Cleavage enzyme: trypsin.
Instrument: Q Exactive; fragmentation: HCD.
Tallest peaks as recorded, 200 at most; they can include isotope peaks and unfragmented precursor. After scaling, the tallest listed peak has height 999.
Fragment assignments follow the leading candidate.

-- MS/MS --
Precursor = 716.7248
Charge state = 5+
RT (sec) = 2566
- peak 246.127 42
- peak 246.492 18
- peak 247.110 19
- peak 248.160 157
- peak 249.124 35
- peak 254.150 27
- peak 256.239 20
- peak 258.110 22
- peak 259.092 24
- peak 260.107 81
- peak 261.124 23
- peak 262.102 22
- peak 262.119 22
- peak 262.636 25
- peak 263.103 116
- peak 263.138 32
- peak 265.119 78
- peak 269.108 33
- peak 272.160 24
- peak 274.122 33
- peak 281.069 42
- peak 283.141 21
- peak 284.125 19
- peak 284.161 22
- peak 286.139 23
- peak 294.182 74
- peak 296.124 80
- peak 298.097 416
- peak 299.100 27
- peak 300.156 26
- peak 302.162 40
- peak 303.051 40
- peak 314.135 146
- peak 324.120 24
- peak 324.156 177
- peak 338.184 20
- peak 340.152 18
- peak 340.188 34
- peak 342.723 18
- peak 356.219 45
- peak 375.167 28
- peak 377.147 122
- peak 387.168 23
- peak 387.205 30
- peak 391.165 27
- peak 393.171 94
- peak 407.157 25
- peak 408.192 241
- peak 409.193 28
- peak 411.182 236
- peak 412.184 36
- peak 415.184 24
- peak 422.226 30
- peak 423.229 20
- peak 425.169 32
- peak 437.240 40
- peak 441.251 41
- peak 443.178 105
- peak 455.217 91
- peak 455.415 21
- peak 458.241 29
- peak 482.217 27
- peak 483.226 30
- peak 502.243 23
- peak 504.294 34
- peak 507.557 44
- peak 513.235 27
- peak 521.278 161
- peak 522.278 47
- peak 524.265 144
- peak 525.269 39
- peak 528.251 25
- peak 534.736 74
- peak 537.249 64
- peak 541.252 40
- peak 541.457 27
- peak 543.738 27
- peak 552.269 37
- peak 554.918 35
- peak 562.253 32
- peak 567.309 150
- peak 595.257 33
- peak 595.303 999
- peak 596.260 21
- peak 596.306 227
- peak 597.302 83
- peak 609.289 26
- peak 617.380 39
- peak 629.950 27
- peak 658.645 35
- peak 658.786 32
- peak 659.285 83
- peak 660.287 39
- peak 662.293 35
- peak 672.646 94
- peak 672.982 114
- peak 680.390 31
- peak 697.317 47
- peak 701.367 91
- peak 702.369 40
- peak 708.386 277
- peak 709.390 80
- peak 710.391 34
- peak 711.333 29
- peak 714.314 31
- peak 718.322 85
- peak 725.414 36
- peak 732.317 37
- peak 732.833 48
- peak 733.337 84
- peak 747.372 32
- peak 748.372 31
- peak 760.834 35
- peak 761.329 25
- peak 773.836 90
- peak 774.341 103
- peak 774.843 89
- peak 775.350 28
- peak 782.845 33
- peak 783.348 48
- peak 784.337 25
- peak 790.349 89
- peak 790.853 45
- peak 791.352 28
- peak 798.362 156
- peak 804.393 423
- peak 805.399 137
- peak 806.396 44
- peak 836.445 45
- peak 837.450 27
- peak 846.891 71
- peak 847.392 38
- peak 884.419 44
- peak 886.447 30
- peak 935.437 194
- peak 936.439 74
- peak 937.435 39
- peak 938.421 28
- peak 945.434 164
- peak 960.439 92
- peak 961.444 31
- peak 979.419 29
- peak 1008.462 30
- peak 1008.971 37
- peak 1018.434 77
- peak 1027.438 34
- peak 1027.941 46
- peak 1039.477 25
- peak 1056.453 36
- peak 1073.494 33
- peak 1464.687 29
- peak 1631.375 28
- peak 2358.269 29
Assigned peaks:
246.13  int(C[+57.0215]I-CO)
248.16  y2
249.12  int(FT)
262.64  b4^2
269.11  int(HM)
274.12  int(C[+57.0215]I)
284.13  int(GPE)
298.10  b2
299.10  b2 M+1
300.16  int(LDA)
324.16  int(PPE)
340.19  int(PEL)
387.21  int(C[+57.0215]IL)
391.17  y3-NH3
393.17  b3-H2O
408.19  y3
409.19  y3 M+1
411.18  b3
412.18  b3 M+1
437.24  int(PPEL)
455.22  int(PELD)
458.24  int(C[+57.0215]ILA)
521.28  y4
522.28  y4 M+1
524.27  b4
525.27  b4 M+1
534.74  b9-H2O^2
543.74  b9^2
552.27  int(PPELD)
567.31  a5
595.30  b5
596.31  b5 M+1
658.79  b11^2
672.65  y18^3
672.98  y18^3 M+1
680.39  a6
697.32  y12^2
708.39  b6
709.39  b6 M+1
710.39  b6 M+2
732.32  b12^2
732.83  y13^2
733.34  y13^2 M+1
747.37  y6
773.84  b13-H2O^2
774.34  b13-H2O^2 M+1
774.84  b13-H2O^2 M+2
775.35  b13-H2O^2 M+3
782.85  b13^2
783.35  b13^2 M+1
790.35  y14^2
790.85  y14^2 M+1
791.35  y14^2 M+2
798.36  y21^3
804.39  y7
805.40  y7 M+1
806.40  y7 M+2
836.45  b7
837.45  b7 M+1
846.89  y15^2
847.39  y15^2 M+1
935.44  y8
936.44  y8 M+1
937.44  y8 M+2
1008.46  y18^2
1008.97  y18^2 M+1
Best candidate: HC[+57.0215]ILAIQPDTEFTPPELDASSFHMGPELC[+57.0215]TK plus a calcium ion in place of two protons (+37.947 Da), site not determined
Certainty: 90%
Precursor neutral mass: 3578.588 Da